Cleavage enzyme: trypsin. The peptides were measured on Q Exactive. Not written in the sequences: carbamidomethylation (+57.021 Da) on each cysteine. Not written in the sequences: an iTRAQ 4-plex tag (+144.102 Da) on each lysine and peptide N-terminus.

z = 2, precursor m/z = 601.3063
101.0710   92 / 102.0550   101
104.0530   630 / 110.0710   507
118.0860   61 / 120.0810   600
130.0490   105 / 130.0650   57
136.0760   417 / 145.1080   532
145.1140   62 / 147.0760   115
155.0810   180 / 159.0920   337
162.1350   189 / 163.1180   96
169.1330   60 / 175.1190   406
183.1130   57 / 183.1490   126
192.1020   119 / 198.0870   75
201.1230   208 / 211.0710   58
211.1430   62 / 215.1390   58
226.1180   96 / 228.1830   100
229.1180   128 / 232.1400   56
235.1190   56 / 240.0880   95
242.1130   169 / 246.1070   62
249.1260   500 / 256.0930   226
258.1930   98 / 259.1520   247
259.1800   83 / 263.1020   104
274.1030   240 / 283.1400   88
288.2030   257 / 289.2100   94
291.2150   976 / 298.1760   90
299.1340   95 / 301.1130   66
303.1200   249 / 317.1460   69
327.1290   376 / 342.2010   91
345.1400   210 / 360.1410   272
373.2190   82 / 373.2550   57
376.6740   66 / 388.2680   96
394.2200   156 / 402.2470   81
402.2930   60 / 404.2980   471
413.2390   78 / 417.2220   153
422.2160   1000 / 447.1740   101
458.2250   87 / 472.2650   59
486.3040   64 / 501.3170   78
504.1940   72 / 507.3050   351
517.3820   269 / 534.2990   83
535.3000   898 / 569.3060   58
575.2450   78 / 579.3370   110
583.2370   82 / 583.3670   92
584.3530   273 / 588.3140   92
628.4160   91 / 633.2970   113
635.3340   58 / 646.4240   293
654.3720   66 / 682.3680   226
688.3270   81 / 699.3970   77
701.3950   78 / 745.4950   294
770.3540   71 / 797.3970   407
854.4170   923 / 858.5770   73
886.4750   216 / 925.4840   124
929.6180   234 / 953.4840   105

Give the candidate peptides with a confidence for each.
#1 NYIFDGVMV: 99%

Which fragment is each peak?
104.0530	Imm-M
118.0860	y1
120.0810	Imm-F
136.0760	Imm-Y
145.1080	cleaved tag
249.1260	y2
259.1520	b1
394.2200	a2
422.2160	b2
507.3050	a3
535.3000	b3
654.3720	a4
682.3680	b4
797.3970	b5
854.4170	b6
925.4840	a7
953.4840	b7